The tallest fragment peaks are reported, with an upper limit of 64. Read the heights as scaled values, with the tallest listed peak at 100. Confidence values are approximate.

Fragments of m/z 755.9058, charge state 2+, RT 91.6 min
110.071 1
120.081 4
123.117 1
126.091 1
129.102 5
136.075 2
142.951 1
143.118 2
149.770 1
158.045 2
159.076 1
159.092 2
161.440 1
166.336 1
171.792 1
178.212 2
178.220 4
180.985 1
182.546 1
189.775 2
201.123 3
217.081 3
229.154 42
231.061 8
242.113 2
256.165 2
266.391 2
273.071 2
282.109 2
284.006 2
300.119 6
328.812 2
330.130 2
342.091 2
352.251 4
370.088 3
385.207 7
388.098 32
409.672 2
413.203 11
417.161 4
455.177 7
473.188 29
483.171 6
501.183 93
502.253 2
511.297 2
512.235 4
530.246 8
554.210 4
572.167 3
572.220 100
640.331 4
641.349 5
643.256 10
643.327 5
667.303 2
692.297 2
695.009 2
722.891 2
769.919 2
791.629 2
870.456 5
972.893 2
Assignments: 217.081 is b2, 229.154 is y2, 417.161 is b4, 502.253 is a5, 512.235 is b5-H2O, 530.246 is b5, 641.349 is y6, 643.327 is b6, 870.456 is b8
ID: SEEALIQVPSDIPL
Est. probability: 0.90
Also possible: n/a
PTMs: none
Chemical formula: C67H111N15O24
Calculated monoisotopic mass: 1509.7926 Da
Error: +2.9 ppm
Share of listed intensity explained: 16%
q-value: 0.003
Source protein: Enoyl-[acyl-carrier-protein] reductase, mitochondrial (MECR, Q9BV79)
Residues: 145-158
Species: Homo sapiens
Measured neutral mass: 1509.797 Da
Order taken from the database: S1-E2, E3-A4, Q7-V8, P9-I12, P13-L14

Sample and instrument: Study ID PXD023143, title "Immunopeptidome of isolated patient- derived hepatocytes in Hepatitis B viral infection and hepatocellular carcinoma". organism=Homo sapiens. Sample conditions: extract: HLA-I bound peptides (immunoprecipitation). Sample preparation did not include digestion with a protease. Fragmentation by HCD; spectra measured on Orbitrap Fusion Lumos.